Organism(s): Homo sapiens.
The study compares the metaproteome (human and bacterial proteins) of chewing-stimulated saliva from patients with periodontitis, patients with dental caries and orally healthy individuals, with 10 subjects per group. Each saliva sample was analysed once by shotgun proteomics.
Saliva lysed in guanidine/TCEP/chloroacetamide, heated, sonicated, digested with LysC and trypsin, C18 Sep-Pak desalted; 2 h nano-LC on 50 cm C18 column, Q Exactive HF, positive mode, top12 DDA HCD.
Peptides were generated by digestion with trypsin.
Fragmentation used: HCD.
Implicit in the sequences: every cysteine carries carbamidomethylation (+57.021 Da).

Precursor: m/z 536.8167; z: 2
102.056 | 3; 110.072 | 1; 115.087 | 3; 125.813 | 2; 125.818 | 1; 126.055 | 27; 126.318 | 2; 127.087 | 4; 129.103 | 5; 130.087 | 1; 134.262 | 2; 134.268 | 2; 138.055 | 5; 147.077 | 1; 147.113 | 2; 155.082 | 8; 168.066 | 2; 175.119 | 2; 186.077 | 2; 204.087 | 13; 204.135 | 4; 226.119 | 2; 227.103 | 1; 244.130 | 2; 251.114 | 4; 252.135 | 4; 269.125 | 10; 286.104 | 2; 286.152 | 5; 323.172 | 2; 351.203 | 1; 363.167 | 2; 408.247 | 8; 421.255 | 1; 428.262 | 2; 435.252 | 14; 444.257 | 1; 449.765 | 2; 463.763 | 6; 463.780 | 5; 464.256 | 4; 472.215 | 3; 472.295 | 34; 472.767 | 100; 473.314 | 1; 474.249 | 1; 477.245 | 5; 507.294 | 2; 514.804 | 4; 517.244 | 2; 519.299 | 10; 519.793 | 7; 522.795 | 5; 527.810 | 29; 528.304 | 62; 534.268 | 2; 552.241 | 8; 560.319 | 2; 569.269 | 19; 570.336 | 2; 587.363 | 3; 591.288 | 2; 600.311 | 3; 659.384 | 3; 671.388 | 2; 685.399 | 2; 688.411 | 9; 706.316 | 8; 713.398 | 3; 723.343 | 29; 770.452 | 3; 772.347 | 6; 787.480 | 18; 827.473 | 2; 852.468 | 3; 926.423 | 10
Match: ERVTNLRGK
How sure: 99%
Runners-up: none
Mass error: +3.7 ppm | Backbone bonds with an ion: 8 of 8 | Protein match: Periplakin (PPL, O60437) | Residues: 112-120 | Species: Homo sapiens | Measured neutral mass: 1071.619 Da | Stretches of unproven order: none
Assigned peaks:
102.056: a1
129.103: y1-H2O
130.087: y1-NH3
147.113: y1
204.135: y2
269.125: b2-NH3
286.152: b2
435.252: b7^2
463.763: b8^2
463.780: y8-NH3^2
472.295: y8^2
527.810: precursor-H2O^2
528.304: precursor-NH3^2
570.336: y5-NH3
587.363: y5
600.311: b5
671.388: y6-NH3
685.399: a6
688.411: y6
713.398: b6
770.452: y7-NH3
787.480: y7
852.468: b7-NH3